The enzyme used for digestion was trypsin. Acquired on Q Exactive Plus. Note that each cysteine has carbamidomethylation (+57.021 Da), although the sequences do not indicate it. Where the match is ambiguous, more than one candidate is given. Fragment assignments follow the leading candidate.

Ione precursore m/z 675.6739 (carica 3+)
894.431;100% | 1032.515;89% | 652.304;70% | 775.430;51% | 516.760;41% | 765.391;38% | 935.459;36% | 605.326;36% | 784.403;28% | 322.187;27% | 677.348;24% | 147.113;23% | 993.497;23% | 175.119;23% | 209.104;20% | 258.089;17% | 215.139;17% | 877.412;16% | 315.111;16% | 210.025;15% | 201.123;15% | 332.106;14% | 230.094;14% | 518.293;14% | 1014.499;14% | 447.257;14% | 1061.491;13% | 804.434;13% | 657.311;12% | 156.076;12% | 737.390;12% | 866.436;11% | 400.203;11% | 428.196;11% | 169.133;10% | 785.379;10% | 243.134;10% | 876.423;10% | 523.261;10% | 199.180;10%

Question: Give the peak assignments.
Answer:
ion	m/z
y1+	147.113
internal-LS	201.123
b2+	209.104
internal-EL-CO	215.139
internal-PC-CO	230.094
internal-EL	243.134
internal-PC	258.089
internal-PCG	315.111
b3+	322.187
internal-PCGL	428.196
y4+	447.257
y10++	516.760
y5+	518.293
b5+	523.261
y6+	605.326
b6+	652.304
a7+	737.390
b7+	765.391
y8+	775.430
a8+	866.436
b8-H2O+	876.423
b8-NH3+	877.412
b8+	894.431
y9+	935.459
b9+	993.497
y10-H2O+	1014.499
y10+	1032.515

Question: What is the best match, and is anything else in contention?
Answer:
* AHLSNELEVPCGLSAAQTK, near certain, 99%